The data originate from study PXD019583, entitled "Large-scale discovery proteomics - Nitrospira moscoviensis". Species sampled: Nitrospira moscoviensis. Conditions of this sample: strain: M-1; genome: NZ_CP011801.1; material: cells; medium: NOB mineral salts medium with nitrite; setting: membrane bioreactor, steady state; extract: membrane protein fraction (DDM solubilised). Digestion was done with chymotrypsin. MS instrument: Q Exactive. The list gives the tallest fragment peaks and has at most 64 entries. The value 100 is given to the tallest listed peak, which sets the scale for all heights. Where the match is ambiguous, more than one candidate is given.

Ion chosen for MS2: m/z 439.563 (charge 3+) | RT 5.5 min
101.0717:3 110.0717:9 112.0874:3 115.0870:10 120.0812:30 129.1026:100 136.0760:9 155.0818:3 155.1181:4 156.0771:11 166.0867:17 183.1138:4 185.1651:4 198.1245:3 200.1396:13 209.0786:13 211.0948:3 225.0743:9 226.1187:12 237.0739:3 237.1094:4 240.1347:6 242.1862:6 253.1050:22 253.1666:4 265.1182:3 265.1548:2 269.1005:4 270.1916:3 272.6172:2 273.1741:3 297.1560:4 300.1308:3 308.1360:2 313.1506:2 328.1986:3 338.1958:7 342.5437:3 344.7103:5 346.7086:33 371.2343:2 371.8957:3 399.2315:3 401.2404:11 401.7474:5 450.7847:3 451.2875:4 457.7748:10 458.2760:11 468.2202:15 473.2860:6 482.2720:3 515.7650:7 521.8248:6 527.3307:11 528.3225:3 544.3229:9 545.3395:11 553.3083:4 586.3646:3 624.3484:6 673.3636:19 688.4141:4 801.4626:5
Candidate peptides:
* KAGAPGAAPQPAGSH (fairly confident, 90%)
Mods: none | Formula: C56H89N19O18 | Theoretical neutral mass: 1315.6633 Da | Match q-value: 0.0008 | Neutral mass: 1315.667 Da
Peak annotations: imm Q 101.0717, imm H 110.0717, y1 156.0771, b2-NH3 183.1138, b2 200.1396, b3-NH3 240.1347, y3 300.1308, b4 328.1986, y5 468.2202, b6 482.2720, b7 553.3083, b8 624.3484